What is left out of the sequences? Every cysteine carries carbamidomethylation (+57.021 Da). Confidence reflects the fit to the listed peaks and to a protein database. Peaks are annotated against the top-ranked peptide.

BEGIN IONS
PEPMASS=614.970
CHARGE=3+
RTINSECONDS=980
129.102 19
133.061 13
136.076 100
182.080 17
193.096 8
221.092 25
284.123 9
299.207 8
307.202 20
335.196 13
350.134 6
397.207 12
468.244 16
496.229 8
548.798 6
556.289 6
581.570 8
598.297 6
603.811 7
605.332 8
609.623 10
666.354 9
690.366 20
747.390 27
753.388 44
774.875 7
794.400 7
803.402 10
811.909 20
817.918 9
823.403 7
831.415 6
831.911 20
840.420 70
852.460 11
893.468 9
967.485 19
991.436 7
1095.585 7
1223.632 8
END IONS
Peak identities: 182.08 [y_1 +Y]; 666.35 [y_5]; 753.39 [y_6 +S]; 852.46 [y_7 +V]; 967.49 [y_8 +D]; 1095.59 [y_9 +K]; 1223.63 [y_10 +Q]; 690.37 [y_12++ +GV]; 747.39 [y_13++ +N]; 811.91 [y_14++ +E]; 840.42 [y_15++ +G]; 221.09 [b_2 +YG]; 350.13 [b_3 +E]; 991.44 [b_9]; 496.23 [b_9++]; 774.88 [b_14++]; 831.42 [b_15++ +I]; 603.81 [y_10-NH3++]; 803.40 [y_14-NH3++]; 831.91 [y_15-NH3++]; 193.10 [a_2]; 136.08 [imm(Y)]
Best hit: YGENGVQKDVSQRSIY, probability 99%
Modifications: none; Backbone bonds with an ion: 12 of 15; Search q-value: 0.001; Protein: Semenogelin-1 (SEMG1, P04279); Taxon: Homo sapiens; Measured neutral mass: 1841.888 Da

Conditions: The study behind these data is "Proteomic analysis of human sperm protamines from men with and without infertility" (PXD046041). Species: Homo sapiens. Sample details: material: sperm; extract: acid-extracted protamines, gel bands of protamine 1 and 2. Enzyme: chymotrypsin. Measured on Orbitrap Fusion Lumos.